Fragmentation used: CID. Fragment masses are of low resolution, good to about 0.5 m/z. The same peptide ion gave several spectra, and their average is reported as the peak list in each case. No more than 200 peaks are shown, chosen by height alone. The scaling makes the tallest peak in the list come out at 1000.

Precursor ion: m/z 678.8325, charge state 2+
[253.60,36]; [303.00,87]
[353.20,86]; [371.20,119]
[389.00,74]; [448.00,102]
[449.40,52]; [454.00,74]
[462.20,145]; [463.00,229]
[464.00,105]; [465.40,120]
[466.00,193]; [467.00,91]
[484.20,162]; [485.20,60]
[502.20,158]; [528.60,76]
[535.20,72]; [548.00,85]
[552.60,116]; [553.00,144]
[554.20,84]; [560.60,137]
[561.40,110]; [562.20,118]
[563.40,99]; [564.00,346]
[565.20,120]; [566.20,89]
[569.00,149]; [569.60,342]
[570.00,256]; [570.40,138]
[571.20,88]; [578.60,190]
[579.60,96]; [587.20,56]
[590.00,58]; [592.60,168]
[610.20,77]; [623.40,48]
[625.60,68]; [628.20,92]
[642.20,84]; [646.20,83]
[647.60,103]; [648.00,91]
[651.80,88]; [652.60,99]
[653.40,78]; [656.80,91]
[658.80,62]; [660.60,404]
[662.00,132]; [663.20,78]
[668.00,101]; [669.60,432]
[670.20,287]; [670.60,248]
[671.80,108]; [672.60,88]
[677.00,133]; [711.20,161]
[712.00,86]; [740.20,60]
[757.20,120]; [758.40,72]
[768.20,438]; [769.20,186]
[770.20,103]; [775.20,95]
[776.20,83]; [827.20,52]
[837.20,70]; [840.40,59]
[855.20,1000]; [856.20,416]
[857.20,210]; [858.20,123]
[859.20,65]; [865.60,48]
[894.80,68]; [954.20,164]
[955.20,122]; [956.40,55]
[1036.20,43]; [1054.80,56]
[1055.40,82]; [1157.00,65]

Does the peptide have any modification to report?
Yes. Modification entry: carbamidomethylation on C10.

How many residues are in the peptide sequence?
Length: 12 residues.

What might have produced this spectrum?
ISTTVSGFTC[+57.0215]QR (0.99)

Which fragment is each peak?
303.00 y_2
463.00 y_3
484.20 b_5-H2O
485.20 b_5-H2O isotope
502.20 b_5
564.00 y_4
569.60 y_10-H2O 2+
578.60 y_10 2+
628.20 b_7-H2O
646.20 b_7
669.60 parent-H2O 2+
711.20 y_5
768.20 y_6
769.20 y_6 isotope
775.20 b_8-H2O
837.20 y_7-H2O
855.20 y_7
856.20 y_7 isotope
954.20 y_8
955.20 y_8 isotope
1036.20 b_10-H2O
1055.40 y_9

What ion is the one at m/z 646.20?
The identity of the m/z 646.20 peak is b_7: the first 7 residues (ISTTVSG), charge 1+.

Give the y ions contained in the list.
y2, y3, y4, y5, y6, y7, y8, y9 and y10.

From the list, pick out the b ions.
b5 and b7.

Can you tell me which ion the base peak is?
The ion y_7 accounts for m/z 855.20: the last 7 residues (SGFTCQR), charge 1+.